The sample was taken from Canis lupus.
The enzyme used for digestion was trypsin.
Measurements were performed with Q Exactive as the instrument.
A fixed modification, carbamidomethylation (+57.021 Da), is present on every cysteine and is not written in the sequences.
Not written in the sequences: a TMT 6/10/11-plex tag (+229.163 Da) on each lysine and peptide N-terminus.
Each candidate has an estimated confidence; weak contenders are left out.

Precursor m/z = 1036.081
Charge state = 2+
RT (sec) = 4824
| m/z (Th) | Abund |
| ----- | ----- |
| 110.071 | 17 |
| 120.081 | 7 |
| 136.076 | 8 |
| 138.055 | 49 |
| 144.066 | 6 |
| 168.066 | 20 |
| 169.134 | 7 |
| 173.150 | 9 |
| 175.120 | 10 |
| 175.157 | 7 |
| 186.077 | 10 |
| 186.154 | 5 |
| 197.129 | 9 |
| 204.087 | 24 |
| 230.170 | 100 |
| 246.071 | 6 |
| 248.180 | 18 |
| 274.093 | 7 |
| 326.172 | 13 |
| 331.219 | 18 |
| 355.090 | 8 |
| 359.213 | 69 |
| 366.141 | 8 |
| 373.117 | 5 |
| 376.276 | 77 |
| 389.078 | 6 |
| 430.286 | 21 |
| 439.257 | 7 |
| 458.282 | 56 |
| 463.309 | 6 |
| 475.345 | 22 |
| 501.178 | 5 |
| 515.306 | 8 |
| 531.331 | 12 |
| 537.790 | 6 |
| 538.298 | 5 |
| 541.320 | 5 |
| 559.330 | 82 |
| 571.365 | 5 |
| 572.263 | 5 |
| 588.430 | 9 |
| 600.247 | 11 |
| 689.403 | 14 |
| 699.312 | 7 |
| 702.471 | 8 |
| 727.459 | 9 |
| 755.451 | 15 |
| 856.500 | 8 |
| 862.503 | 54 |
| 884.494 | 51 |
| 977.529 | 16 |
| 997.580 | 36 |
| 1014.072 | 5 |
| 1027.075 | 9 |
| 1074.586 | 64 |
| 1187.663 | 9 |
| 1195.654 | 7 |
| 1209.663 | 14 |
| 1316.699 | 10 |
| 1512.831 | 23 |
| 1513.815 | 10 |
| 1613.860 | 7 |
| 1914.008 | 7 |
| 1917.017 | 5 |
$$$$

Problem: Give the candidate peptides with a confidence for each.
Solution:
1. EVTPVELPN[+0.9840]CNLVK (prob. 99%)

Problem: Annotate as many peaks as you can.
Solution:
169.134  internal PV-CO
197.129  internal PV
230.170  tag ion
326.172  internal PVE
331.219  a1
359.213  b1
373.117  internal PN[+0.9840]C
376.276  y1
430.286  a2
439.257  internal PVEL
458.282  b2
475.345  y2
531.331  a3
537.790  y7++
541.320  b3-H2O
559.330  b3
588.430  y3
600.247  internal PN[+0.9840]CNL
699.312  internal PN[+0.9840]CNLV
702.471  y4
727.459  a5
755.451  b5
856.500  a6
862.503  y5
884.494  b6
977.529  y6
997.580  b7
1027.075  parent-H2O++
1074.586  y7
1187.663  y8
1209.663  b9
1316.699  y9
1512.831  y11

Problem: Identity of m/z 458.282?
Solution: The m/z 458.282 peak is b2, meaning the first 2 residues (EV), charge 1+.